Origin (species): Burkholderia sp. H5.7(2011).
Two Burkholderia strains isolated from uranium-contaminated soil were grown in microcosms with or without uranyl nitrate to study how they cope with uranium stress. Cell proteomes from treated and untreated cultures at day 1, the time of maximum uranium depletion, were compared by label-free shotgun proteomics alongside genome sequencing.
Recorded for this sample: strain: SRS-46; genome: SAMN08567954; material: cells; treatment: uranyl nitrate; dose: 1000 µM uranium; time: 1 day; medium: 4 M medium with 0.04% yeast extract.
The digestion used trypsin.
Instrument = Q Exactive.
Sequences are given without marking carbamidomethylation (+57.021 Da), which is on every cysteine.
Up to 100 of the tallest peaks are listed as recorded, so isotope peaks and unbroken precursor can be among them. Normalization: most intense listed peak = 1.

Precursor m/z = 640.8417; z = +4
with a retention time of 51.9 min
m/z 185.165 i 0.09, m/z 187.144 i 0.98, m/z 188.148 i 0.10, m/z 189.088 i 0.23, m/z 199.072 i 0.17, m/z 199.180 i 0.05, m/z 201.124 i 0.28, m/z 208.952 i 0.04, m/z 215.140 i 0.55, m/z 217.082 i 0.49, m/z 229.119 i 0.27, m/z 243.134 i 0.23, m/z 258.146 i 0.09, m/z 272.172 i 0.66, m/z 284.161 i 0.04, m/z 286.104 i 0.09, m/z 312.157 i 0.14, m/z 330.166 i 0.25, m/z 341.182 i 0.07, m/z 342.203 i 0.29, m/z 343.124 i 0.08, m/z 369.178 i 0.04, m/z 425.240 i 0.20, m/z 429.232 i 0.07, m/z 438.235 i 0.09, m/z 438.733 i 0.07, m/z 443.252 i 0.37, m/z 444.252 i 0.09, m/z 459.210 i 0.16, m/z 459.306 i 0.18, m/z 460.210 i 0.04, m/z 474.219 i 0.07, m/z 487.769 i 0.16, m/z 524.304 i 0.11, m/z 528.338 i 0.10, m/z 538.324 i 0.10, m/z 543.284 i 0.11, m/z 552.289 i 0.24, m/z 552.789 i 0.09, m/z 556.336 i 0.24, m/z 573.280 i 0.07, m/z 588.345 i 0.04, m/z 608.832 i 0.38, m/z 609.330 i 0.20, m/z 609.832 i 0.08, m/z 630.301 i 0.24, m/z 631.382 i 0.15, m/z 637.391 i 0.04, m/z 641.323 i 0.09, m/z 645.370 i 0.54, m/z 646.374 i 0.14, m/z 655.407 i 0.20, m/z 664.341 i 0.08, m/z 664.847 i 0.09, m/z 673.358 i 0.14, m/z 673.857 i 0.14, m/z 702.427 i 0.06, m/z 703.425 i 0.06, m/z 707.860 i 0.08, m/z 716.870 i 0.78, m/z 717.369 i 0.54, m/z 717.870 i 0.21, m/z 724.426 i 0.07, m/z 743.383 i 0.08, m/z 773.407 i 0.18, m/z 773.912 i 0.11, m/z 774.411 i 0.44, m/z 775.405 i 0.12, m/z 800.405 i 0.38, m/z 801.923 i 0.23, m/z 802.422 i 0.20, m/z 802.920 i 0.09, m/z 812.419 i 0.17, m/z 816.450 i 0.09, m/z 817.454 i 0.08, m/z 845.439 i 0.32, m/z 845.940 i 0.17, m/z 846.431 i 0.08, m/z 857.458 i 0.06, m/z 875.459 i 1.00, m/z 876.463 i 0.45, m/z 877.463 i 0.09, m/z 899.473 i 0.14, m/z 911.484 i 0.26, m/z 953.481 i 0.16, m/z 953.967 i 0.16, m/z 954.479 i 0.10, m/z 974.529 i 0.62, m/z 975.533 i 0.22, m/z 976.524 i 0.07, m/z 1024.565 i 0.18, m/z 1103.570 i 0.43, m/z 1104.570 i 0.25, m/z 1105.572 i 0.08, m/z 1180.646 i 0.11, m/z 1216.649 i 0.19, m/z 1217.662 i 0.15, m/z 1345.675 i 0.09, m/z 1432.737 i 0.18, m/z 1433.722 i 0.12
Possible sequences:
#1 TLIDLVSESGISELEVTEGEGKVR 0.98
Monoisotopic mass: 2559.3279 Da
Mass error: +3.8 ppm
Explained intensity: 79%
Precursor neutral mass: 2559.338 Da
Interpreted peaks:
a2: 187.144
a2 M+1: 188.148
SE-28 internal: 189.088
SE-18 internal: 199.072
IS internal: 201.124
b2: 215.140
SE internal: 217.082
ID internal: 229.119
EL internal: 243.134
SGI internal: 258.146
ISE-18 internal: 312.157
ISE internal: 330.166
LID internal: 342.203
b4-18: 425.240
y8-18^2+: 429.232
y8^2+: 438.235
y8^2+ M+1: 438.733
b4: 443.252
b4 M+1: 444.252
SELE internal: 459.210
y4: 459.306
SELE internal M+1: 460.210
y9^2+: 487.769
a5: 528.338
b5-18: 538.324
y10-18^2+: 543.284
y10^2+: 552.289
y10^2+ M+1: 552.789
b5: 556.336
y5: 588.345
y11^2+: 608.832
y11^2+ M+1: 609.330
y11^2+ M+2: 609.832
b6-18: 637.391
y6: 645.370
y6 M+1: 646.374
b6: 655.407
y12-18^2+: 664.341
y12-17^2+: 664.847
y12^2+: 673.358
y12^2+ M+1: 673.857
y13-18^2+: 707.860
y13^2+: 716.870
y13^2+ M+1: 717.369
y13^2+ M+2: 717.870
b7-18: 724.426
y14^2+: 773.407
y14^2+ M+1: 773.912
y7: 774.411
y15^2+: 801.923
y15^2+ M+1: 802.422
y15^2+ M+2: 802.920
y16^2+: 845.439
y16^2+ M+1: 845.940
y8-18: 857.458
y8: 875.459
y8 M+1: 876.463
y8 M+2: 877.463
y18^2+: 953.481
y9: 974.529
y9 M+1: 975.533
y10: 1103.570
y10 M+1: 1104.570
y10 M+2: 1105.572
y11: 1216.649
y11 M+1: 1217.662
y13: 1432.737